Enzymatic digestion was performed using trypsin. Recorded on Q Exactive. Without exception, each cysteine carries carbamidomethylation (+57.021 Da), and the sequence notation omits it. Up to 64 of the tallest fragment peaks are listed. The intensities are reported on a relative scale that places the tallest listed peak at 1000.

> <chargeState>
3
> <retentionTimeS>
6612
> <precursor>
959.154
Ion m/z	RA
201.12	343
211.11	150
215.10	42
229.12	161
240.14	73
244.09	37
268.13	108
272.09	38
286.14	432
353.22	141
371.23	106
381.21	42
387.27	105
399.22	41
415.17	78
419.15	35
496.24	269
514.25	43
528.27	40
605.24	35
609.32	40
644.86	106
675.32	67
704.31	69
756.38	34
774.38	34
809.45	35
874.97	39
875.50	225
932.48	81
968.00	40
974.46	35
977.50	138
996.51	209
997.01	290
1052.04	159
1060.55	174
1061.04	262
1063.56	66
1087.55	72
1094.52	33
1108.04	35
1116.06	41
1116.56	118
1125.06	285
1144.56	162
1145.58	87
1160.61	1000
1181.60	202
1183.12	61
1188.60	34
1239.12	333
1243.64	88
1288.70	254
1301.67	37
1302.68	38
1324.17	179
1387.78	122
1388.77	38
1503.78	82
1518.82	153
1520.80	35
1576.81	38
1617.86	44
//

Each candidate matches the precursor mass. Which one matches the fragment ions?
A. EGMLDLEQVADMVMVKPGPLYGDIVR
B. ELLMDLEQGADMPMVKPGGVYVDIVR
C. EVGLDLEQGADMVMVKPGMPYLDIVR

C, namely EVGLDLEQGADMVMVKPGMPYLDIVR. Count the b and y ions that match: 1 for A, 1 for B and 24 for C.

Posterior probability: 99%
Ion assignments: y3 = 387.27, y7 = 875.50, y9 = 1063.56, y10 = 1160.61, y11 = 1288.70, y11²⁺ = 644.86, y12 = 1387.78, y13 = 1518.82, y14 = 1617.86, y14²⁺ = 809.45, y15²⁺ = 874.97, y16²⁺ = 932.48, y17²⁺ = 968.00, y18²⁺ = 996.51, y19²⁺ = 1060.55, y20²⁺ = 1125.06, y21²⁺ = 1181.60, y22²⁺ = 1239.12, y24²⁺ = 1324.17, b2 = 229.12, b3 = 286.14, b4 = 399.22, b5 = 514.25, b7 = 756.38, y19-NH3²⁺ = 1052.04, y20-H2O²⁺ = 1116.06, y20-NH3²⁺ = 1116.56, b2-H2O = 211.11, b3-H2O = 268.13, b4-H2O = 381.21, b5-H2O = 496.24, b6-H2O = 609.32, a2 = 201.12, a4 = 371.23, int(GAD) = 244.09, y18²⁺ M+1 = 997.01, y19²⁺ M+1 = 1061.04